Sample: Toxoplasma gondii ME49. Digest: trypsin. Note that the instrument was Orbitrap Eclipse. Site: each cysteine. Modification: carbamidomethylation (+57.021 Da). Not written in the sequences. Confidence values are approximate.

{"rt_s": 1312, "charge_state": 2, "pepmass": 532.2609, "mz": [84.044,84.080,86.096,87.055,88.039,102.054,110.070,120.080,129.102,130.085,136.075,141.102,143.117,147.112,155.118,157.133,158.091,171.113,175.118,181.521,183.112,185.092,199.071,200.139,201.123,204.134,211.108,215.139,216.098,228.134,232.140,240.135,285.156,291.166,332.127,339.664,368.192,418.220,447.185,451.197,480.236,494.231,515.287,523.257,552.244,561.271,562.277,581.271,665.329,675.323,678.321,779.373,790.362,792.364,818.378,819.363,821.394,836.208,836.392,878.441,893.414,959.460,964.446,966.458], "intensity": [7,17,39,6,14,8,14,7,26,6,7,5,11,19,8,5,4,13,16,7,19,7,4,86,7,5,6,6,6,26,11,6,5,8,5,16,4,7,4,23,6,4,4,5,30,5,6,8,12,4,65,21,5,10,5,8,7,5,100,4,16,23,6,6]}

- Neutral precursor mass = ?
  In daltons, 1062.507, from (m/z − 1.00728) × 2.

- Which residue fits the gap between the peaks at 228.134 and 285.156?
  For a gap of 57.022, the match is glycine (G), with residue mass 57.021.

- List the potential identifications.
  NLGNLTCSGK [very likely, 90%]

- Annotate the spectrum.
  imm K-NH3	84.080
imm L/I	86.096
a1	87.055
y1-H2O	129.102
y1-NH3	130.085
LG-CO internal	143.117
y1	147.112
LG internal	171.113
a2	200.139
y2	204.134
b2-NH3	211.108
LT internal	215.139
b2	228.134
b3	285.156
y3	291.166
y4	451.197
parent-H2O²⁺	523.257
y5	552.244
y6	665.329
y7	779.373
y8-H2O	818.378
y8-NH3	819.363
y8	836.392

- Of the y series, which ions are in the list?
  y1, y2, y3, y4, y5, y6, y7 and y8.

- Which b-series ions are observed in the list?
  b2 and b3.